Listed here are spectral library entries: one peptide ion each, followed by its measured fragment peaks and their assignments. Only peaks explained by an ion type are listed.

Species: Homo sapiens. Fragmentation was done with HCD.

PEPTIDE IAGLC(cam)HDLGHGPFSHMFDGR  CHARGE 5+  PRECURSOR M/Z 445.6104
232.140 : 100.0 "y2"
625.277 : 68.7 "y5"
494.236 : 60.8 "y4"
575.760 : 35.4 "y10^2"
624.267 : 23.2 "y16^3 iso1"
547.246 : 23.1 "y9^2"
570.591 : 20.2 "y15^3"
849.367 : 20.2 "y7"
157.134 : 16.7 "a2"
623.936 : 16.4 "y16^3"
762.336 : 13.5 "y6"
347.165 : 13.2 "y3"
298.097 : 12.6 "internal C(cam)H"
429.861 : 7.3 "y11^3"
413.122 : 6.8 "internal C(cam)HD"
786.848 : 6.7 "y14^2"
644.288 : 6.4 "y11^2"
729.342 : 6.0 "y13^2"
996.438 : 5.8 "y8"
195.087 : 5.8 "internal GH"
381.668 : 4.9 "y6^2"
498.725 : 4.7 "y8^2"
185.128 : 4.5 "b2"
600.262 : 4.1 "internal PFSHM"
253.094 : 3.9 "internal HD"
158.093 : 3.7 "y1-NH3"
175.118 : 3.6 "y1"
171.113 : 3.1 "internal GL"
155.082 : 2.9 "internal GP"
167.093 : 2.7 "internal GH-CO"
Certainty: confident, 99%

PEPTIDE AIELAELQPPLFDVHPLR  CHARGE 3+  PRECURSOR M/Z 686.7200
595.837 : 100.0 "y10^2"
1190.666 : 46.4 "y10"
314.171 : 34.8 "b3"
185.128 : 26.6 "b2"
157.133 : 25.4 "a2"
1093.616 : 17.7 "y9"
385.255 : 15.6 "y3"
651.359 : 12.4 "y11-NH3^2"
201.087 : 11.3 "internal AE"
883.475 : 11.3 "y7"
522.318 : 10.1 "y4"
621.384 : 10.1 "y5"
547.314 : 9.8 "y9^2"
650.855 : 8.4 "y11-H2O^2"
627.337 : 7.3 "b6"
427.255 : 7.1 "b4"
215.139 : 6.6 "internal IE-CO"
242.150 : 6.5 "internal LQ"
736.411 : 6.2 "y6"
243.134 : 6.1 "internal IE"
996.563 : 5.9 "y8"
498.294 : 5.7 "b5"
183.149 : 5.6 "internal PL-CO"
175.119 : 5.3 "y1"
296.160 : 5.1 "b3-H2O"
443.217 : 4.8 "internal ELAE"
442.233 : 4.5 "internal AELQ"
225.123 : 4.2 "internal IE-H2O"
211.144 : 3.9 "internal PL"
570.289 : 3.6 "internal PPLFD"
609.327 : 3.6 "b6-H2O"
353.181 : 3.2 "internal ELQ-H2O"
587.326 : 2.1 "y10-NH3^2"
740.428 : 1.7 "b7"
1301.704 : 1.6 "y11-NH3"
371.192 : 1.6 "internal ELQ"
308.198 : 1.3 "internal PPL"
572.305 : 1.2 "internal PLFDV"
455.264 : 1.1 "internal PPLF"
368.234 : 1.1 "y3-NH3"
356.218 : 1.0 "internal IEL"
Certainty: confident, 99%

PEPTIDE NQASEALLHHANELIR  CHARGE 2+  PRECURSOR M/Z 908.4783
110.071 : 100.0 "imm(H)"
989.524 : 93.0 "y8"
852.468 : 76.2 "y7"
243.109 : 69.0 "b2"
175.119 : 67.2 "y1"
1102.611 : 49.3 "y9"
314.145 : 37.8 "b3"
715.414 : 37.5 "y6"
899.963 : 37.1 "parent-NH3^2"
251.150 : 33.2 "internal LH"
226.082 : 26.9 "b2-NH3"
1216.702 : 21.6 "y10 iso1"
1286.727 : 19.4 "y11"
1215.690 : 19.3 "y10"
1502.806 : 19.2 "y13"
601.260 : 17.4 "b6"
787.425 : 17.3 "y14^2"
964.486 : 16.8 "b9"
899.468 : 15.7 "parent-H2O^2"
101.071 : 15.1 "imm(Q)"
297.119 : 14.6 "b3-NH3"
1101.547 : 14.0 "b10"
714.342 : 13.9 "b7"
512.212 : 13.4 "b5-H2O"
102.055 : 12.6 "imm(E)"
1573.833 : 8.3 "y14"
215.138 : 7.9 "internal EL-CO"
288.118 : 7.3 "internal ASE"
1415.764 : 7.2 "y12"
270.108 : 6.8 "internal ASE-H2O"
696.331 : 6.7 "b7-H2O"
584.234 : 6.6 "b6-NH3"
401.286 : 6.4 "y3"
288.203 : 6.3 "y2"
243.132 : 6.2 "internal EL"
697.323 : 6.0 "b7-NH3"
223.156 : 5.9 "internal LH-CO"
Certainty: confident, 99%

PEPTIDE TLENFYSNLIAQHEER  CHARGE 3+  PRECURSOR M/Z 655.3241
187.144 : 100.0 "a2"
769.359 : 54.4 "y6"
215.139 : 30.8 "b2"
882.442 : 29.3 "y7"
570.268 : 18.0 "y4"
1196.603 : 17.9 "y10"
136.076 : 16.0 "imm(Y)"
875.417 : 15.9 "y14^2"
175.119 : 14.7 "y1"
680.331 : 14.4 "y11^2"
698.320 : 12.8 "y5"
304.161 : 12.0 "y2"
995.526 : 11.9 "y8"
598.805 : 11.7 "y10^2"
244.093 : 11.2 "internal EN"
223.108 : 10.0 "internal YS-CO"
810.890 : 9.7 "y13^2"
753.868 : 9.1 "y12^2"
226.081 : 7.9 "internal EN-H2O"
866.911 : 7.6 "y14-NH3^2"
433.206 : 7.5 "y3"
1359.669 : 7.3 "y11"
1109.573 : 6.7 "y9"
202.082 : 3.9 "internal SN"
391.160 : 3.3 "internal ENF"
365.145 : 3.3 "internal YSN"
234.124 : 3.2 "internal NF-CO"
373.151 : 3.2 "internal ENF-H2O"
344.182 : 2.9 "b3"
251.103 : 2.7 "internal YS"
262.118 : 2.7 "internal NF"
428.249 : 2.6 "internal SNLI"
315.168 : 2.4 "internal SNL"
197.129 : 2.2 "b2-H2O"
347.135 : 2.2 "internal YSN-H2O"
243.133 : 1.9 "internal LE"
200.103 : 1.8 "internal AQ"
Certainty: confident, 99%